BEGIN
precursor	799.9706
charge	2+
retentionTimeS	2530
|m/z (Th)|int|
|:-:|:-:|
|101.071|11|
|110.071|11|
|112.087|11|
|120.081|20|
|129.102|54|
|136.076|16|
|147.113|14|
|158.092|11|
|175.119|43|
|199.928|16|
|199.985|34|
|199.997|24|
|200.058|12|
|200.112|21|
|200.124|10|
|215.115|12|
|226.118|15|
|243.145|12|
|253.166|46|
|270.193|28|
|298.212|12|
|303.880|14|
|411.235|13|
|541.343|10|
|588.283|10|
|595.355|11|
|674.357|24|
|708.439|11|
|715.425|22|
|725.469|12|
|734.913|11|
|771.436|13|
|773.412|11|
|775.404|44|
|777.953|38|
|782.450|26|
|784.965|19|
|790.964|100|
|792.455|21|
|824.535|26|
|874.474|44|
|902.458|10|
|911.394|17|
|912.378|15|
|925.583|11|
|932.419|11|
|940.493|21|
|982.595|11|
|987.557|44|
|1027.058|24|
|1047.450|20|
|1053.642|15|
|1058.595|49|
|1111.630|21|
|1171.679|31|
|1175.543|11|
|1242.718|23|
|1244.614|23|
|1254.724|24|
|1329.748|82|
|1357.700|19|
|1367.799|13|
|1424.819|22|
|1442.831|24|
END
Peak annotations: {"175.119": "y1+", "674.357": "y8+", "775.404": "y9+", "874.474": "y10+", "987.557": "y11+", "1058.595": "y12+", "1171.679": "y13+", "1242.718": "y14+", "1329.748": "y15+", "270.193": "b2+", "541.343": "b5+", "725.469": "b7+", "824.535": "b8+", "925.583": "b9+", "982.595": "b10+", "1053.642": "b11+", "1254.724": "b14+", "1367.799": "b15+", "1424.819": "b16+", "158.092": "y1-NH3+", "215.115": "y2-NH3+", "734.913": "y16-NH3++", "253.166": "b2-NH3+", "411.235": "b4-NH3+", "595.355": "b6-NH3+", "708.439": "b7-NH3+", "790.964": "p-H2O++", "298.212": "LAL internal", "112.087": "immonium R-NH3"}
Best hit: LRSALALVTGAGSGIGR (99%)
Share of listed intensity explained: 55%
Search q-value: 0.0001
Neutral mass: 1597.927 Da
Order not fixed by the main ion series: L1-R2, G12-G14

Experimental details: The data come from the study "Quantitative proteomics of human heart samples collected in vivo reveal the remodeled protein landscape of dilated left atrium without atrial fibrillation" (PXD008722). Species: Homo sapiens. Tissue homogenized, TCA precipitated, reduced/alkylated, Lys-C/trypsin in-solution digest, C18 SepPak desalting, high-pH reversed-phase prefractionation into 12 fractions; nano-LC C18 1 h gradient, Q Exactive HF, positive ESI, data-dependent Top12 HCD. The peptides come from proteins digested with trypsin. Tandem mass spectra were obtained by HCD.